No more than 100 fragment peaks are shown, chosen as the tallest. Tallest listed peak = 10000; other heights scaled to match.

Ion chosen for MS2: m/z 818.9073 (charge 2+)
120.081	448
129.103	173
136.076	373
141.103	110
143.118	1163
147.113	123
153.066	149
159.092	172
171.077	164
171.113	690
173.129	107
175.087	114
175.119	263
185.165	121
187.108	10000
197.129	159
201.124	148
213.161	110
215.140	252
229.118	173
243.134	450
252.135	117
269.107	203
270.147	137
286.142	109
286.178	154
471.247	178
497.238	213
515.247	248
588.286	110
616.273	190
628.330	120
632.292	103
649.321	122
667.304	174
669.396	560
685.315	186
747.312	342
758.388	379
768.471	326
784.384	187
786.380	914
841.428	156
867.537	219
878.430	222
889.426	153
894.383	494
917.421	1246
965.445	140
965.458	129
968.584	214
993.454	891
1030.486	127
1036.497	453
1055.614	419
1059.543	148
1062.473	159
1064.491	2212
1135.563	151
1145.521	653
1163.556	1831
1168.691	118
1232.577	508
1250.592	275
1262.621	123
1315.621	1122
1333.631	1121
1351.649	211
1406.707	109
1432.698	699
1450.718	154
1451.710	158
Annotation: {"187.11": "y2+ +PA", "286.18": "y3+ +V", "171.11": "b2+ +AV", "286.14": "b3+ +N(deam)", "649.32": "b6+ +SYL", "786.38": "b7+ +H", "917.42": "b8+ +M", "1064.49": "b9+ +F", "1163.56": "b10+ +V", "1250.59": "b11+ +S", "1351.65": "b12+ +T", "1450.72": "b13+ +V", "632.29": "b6-NH3+", "1232.58": "b11-H2O+", "1333.63": "b12-H2O+", "1432.70": "b13-H2O+", "143.12": "a2+", "758.39": "a7+", "889.43": "a8+", "1036.50": "a9+", "1135.56": "a10+", "173.13": "internal TV-CO", "197.13": "internal VP", "201.12": "internal TV", "269.11": "internal HM", "515.25": "internal HMFV", "120.08": "imm. F", "136.08": "imm. Y", "1451.71": "b13+ iso1"}
Suggested sequence: AVN(deam)SYLHMFVSTVPA
ID confidence: 98%
Mods: deamidation on N3
Molecular formula: C75H113N17O22S
Calculated monoisotopic mass: 1635.7967 Da
Matched intensity: 70%
Species: Streptomyces rimosus
Residues whose order the peaks leave open: A1-V2, S4-L6, P14-A15

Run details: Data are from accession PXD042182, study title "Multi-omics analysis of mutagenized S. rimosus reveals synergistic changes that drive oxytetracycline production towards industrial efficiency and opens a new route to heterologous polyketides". Biological source: Streptomyces rimosus subsp. rimosus. Recorded for this sample: material: cells. Proteolysis was carried out with trypsin. The instrument was Q Exactive HF. The peak lists were processed by MaxQuant, which moves fragments of known charge to their 1+ m/z.